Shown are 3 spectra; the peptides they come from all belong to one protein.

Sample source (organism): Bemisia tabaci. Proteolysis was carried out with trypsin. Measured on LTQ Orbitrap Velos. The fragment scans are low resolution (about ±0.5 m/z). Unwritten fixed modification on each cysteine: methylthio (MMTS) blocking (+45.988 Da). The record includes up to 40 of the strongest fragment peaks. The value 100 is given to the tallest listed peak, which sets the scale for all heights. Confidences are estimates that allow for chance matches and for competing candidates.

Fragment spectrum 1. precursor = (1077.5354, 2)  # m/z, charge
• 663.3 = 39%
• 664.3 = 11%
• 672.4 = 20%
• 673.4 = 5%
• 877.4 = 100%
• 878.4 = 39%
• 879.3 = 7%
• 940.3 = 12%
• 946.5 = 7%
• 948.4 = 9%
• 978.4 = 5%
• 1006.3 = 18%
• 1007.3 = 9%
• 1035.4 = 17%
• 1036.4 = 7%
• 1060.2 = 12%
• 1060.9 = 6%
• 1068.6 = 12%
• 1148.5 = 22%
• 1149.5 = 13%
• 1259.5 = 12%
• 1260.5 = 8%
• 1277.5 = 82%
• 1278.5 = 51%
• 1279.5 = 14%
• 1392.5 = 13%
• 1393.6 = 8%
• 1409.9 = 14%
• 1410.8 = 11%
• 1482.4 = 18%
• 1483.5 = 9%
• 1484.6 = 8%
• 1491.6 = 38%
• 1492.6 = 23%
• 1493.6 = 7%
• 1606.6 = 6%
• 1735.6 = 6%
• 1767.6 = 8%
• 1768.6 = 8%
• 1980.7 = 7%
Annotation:
672.4  y6
948.4  y8 +FE
1035.4  y9 +S
1148.5  y10 +L
1277.5  y11 +E
1392.5  y12 +D
1491.6  y13 +V
1606.6  y14 +D
1735.6  y15 +E
946.5  y16^2 +R
663.3  b5
877.4  b7 +VD
1006.3  b8 +E
1482.4  b12
1767.6  b15 +VGE
1259.5  y11-H2O
978.4  a8
1068.6  precursor-H2O^2
664.3  b5 13C
673.4  y6 13C
878.4  b7 13C
1007.3  b8 13C
1036.4  y9 13C
1149.5  y10 13C
1260.5  y11-H2O 13C
1278.5  y11 13C
1393.6  y12 13C
1483.5  b12 13C
1492.6  y13 13C
1768.6  b15 13C
Likeliest peptide: YVREDVDELSFEVGEVIR (very strong, 99%)

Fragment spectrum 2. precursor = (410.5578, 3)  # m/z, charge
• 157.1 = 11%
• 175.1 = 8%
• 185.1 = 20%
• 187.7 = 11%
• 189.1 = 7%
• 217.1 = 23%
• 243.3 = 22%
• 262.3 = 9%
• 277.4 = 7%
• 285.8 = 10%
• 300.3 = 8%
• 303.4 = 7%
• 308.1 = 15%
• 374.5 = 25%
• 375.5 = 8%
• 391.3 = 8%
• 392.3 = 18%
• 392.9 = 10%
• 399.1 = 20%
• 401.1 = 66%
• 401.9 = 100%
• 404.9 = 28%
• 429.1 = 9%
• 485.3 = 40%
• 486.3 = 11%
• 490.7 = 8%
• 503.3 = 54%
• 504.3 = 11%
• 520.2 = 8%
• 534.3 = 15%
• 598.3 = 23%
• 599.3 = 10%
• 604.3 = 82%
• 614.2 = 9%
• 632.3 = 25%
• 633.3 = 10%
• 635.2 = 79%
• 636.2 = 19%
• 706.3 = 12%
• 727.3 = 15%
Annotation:
175.1  y1 +R
187.7  y3^2 +AK
503.3  y4 +E
632.3  y5 +E
485.3  b4
598.3  b5 +L
727.3  b6 +E
157.1  y1-H2O
504.3  y4 13C
599.3  b5 13C
633.3  y5 13C
Likeliest peptide: AREQLEEAKR (very strong, 99%)

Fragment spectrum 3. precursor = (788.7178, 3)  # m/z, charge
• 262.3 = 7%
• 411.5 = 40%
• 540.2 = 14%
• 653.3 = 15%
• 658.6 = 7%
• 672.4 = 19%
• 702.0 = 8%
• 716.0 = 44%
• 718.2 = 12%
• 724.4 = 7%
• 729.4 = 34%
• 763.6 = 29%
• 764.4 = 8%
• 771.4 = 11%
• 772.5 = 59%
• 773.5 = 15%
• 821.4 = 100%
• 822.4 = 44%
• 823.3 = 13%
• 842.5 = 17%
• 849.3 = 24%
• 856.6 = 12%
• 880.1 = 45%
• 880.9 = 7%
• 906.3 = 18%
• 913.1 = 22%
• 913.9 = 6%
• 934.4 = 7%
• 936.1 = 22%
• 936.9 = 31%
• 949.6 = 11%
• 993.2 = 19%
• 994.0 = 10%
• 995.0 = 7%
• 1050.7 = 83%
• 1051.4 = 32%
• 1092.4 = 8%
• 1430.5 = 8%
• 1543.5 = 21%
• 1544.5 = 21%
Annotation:
262.3  y2 +SR
540.2  y4 +YD
653.3  y5 +L
724.4  y6 +A
821.4  y7 +P
411.5  y7^2
934.4  y8 +L
658.6  y11^2 +HDE
880.1  y15^2
936.9  y16^2 +L
993.2  y17^2 +L
1050.7  y18^2 +D
1430.5  b12
716.0  b12^2
1543.5  b13 +L
772.5  b13^2
856.6  b15^2 +PA
913.1  b16^2 +L
763.6  b13-H2O^2
822.4  y7 13C
1544.5  b13 13C
Likeliest peptide: TYDLLNSELHDELPALYDSR (very strong, 99%)

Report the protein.
Endophilin-A (BEMITA_LOCUS7260, A0A9P0AAH4).

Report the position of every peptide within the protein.
AREQLEEAKR (101-110), TYDLLNSELHDELPALYDSR (111-130), YVREDVDELSFEVGEVIR (328-345).

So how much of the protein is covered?
They cover 13% of the protein, 48 of its 381 residues.